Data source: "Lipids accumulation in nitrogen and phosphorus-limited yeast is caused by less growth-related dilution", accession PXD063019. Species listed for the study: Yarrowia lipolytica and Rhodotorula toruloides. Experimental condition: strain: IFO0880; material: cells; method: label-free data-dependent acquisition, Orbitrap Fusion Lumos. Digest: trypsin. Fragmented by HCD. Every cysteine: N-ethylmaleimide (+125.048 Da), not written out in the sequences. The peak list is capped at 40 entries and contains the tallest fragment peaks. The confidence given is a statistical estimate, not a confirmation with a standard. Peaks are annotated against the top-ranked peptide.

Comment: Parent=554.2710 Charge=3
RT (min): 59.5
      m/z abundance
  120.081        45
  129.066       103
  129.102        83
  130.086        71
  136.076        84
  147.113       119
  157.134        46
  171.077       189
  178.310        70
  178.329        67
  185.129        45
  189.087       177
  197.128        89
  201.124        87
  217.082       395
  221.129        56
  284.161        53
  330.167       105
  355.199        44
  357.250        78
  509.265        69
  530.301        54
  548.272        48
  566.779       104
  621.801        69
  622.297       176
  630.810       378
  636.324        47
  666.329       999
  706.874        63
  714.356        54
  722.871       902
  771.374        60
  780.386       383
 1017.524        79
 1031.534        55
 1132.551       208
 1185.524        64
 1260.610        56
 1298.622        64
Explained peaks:
- 147.113: y1
- 357.250: y3
- 1017.524: y7
- 509.265: y7++
- 1132.551: y8
- 566.779: y8++
- 1260.610: y9
- 630.810: y9++
- 666.329: y10++
- 722.871: y11++
- 780.386: y12++
- 217.082: b2
- 330.167: b3
- 129.102: y1-H2O
- 130.086: y1-NH3
- 621.801: y9-H2O++
- 622.297: y9-NH3++
- 714.356: y11-NH3++
- 771.374: y12-H2O++
- 189.087: a2
- 548.272: parent-H2O+++
- 157.134: int. LA-CO
- 185.129: int. LA
- 120.081: immonium F
Interpretation: TDLAQDCFREPLK 99%
Elemental formula: C72H113N19O24S
Calculated mass: 1659.7927 Da
Matched intensity: 80%
Backbone bonds with an ion: 8 of 12
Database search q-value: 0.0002